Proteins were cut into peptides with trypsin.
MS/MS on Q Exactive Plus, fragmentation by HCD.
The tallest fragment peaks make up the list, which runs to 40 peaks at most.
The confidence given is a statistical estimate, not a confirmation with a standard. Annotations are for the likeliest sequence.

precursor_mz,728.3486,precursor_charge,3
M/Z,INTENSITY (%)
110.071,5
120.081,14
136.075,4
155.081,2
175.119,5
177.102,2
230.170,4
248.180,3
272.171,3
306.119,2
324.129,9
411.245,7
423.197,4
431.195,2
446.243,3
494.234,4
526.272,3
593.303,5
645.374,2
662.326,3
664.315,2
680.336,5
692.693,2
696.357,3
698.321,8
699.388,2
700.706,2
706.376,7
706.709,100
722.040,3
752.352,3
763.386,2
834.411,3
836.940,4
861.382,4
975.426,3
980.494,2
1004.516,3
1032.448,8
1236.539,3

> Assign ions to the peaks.
175.12 y1, 411.25 y3, 526.27 y4, 698.32 y6, 861.38 y7, 431.20 y7++, 975.43 y8, 1032.45 y9, 1236.54 y11, 752.35 y14++, 324.13 b3, 423.20 b4, 494.23 b5, 593.30 b6, 680.34 b7, 834.41 b9, 1004.52 b11, 306.12 b3-H2O, 662.33 b7-H2O, 155.08 internal-PG, 110.07 H immonium, 120.08 F immonium, 136.08 Y immonium

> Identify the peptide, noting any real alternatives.
EGHVAVSPGLGFGNYGDDHVR (99%)

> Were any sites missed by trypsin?
The peptide contains none.